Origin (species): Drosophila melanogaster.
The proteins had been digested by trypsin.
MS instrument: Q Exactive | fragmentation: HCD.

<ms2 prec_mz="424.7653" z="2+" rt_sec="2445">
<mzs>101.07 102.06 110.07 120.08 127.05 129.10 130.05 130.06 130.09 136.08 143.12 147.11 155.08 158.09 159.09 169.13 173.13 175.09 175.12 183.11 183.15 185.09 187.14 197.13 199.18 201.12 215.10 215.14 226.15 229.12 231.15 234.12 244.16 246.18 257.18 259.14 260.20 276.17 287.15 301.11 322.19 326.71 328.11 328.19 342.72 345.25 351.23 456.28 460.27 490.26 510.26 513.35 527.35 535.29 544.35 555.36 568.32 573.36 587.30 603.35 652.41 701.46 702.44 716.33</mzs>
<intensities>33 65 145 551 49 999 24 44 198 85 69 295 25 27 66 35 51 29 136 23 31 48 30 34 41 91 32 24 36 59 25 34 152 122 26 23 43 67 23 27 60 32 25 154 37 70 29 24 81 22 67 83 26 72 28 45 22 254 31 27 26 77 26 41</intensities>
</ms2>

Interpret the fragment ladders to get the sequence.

The precursor at m/z 424.7653 with charge 2+ has a neutral mass of 847.516 Da.

We read the y series from the C-terminus, starting from water plus a proton (19.018):
y1 147.11: +128.09 = K
y2 246.18: +99.07 = V
y3 345.25: +99.07 = V
y4 460.27: +115.02 = D
y5 573.36: +113.09 = L/I
y6 701.46: +128.10 = K
MH+ - last y ion: 147.06 = F

Start at 1.007 (a proton) and follow the b series from the N-terminus:
b2 276.17: +275.16 = possibly F + K (order not shown)
b(n) 603.35: +327.18 = a stretch that the mass alone does not identify
What is left from the last b ion to MH+ less water: 227.16 = possibly K + V (order not shown)

The peptide comes out as FKIDVVK, calculated mass 847.517 Da. Telling L from I takes more than these masses.

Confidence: firm, 99%
Fragment annotation:
m/z 147.11: y1
m/z 246.18: y2
m/z 345.25: y3
m/z 460.27: y4
m/z 573.36: y5
m/z 701.46: y6
m/z 351.23: y6(2+)
m/z 276.17: b2
m/z 603.35: b5
m/z 129.10: y1-H2O
m/z 130.09: y1-NH3
m/z 342.72: y6-NH3(2+)
m/z 259.14: b2-NH3
m/z 328.19: int(IDV)
m/z 456.28: int(KIDV)
m/z 120.08: Imm-F